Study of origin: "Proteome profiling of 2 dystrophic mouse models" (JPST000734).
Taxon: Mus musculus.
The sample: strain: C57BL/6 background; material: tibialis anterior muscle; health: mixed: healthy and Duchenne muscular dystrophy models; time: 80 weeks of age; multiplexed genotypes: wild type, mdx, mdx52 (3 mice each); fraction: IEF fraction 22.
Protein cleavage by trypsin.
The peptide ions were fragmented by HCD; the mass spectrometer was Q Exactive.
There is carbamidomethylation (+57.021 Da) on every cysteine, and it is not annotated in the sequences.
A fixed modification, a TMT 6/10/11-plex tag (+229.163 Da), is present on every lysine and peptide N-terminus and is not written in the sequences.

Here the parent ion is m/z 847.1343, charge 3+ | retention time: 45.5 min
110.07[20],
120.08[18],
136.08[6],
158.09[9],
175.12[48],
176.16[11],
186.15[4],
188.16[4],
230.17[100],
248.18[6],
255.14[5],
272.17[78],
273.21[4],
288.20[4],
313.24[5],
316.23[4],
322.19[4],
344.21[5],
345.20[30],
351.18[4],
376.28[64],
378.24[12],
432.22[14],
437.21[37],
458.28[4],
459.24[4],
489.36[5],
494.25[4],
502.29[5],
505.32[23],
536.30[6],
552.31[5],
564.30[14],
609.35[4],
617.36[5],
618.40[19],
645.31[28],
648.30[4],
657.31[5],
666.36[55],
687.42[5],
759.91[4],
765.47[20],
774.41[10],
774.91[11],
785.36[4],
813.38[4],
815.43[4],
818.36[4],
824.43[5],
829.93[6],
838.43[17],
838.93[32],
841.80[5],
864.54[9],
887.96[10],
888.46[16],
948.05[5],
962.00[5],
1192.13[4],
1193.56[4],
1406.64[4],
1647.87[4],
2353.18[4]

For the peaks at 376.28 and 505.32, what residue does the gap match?
The interval measures 129.04 and matches glutamate (E), residue mass 129.04.

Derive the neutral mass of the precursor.
Mass (neutral) 2538.381 Da, computed as (m/z − 1.00728) × 3.

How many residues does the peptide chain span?
It contains 16 residues.

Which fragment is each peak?
intact tag (230.17), y1 (376.28), b8 2+ (666.36), b11 2+ isotope (838.93), b1 (345.20), b4 (645.31), y2 (505.32), y4 (765.47), y3 (618.40), imm F (120.08), b11 2+ (838.43), b12 2+ isotope (888.46), b12 2+ (887.96), y5 (864.54), a3 (502.29), internal-DKTL (687.42), y12 2+ (948.05), b6 2+ (552.31), b2 (459.24)

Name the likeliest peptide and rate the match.
DNADKTLDTNEVFLEK (confidence 99%)

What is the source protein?
Myomegalin (Pde4dip, Q80YT7), residues 461 to 476.

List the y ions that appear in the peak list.
y1, y2, y3, y4, y5 and y12.

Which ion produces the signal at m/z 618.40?
m/z 618.40 is identified as y3, representing the last 3 residues (LEK), charge 1+.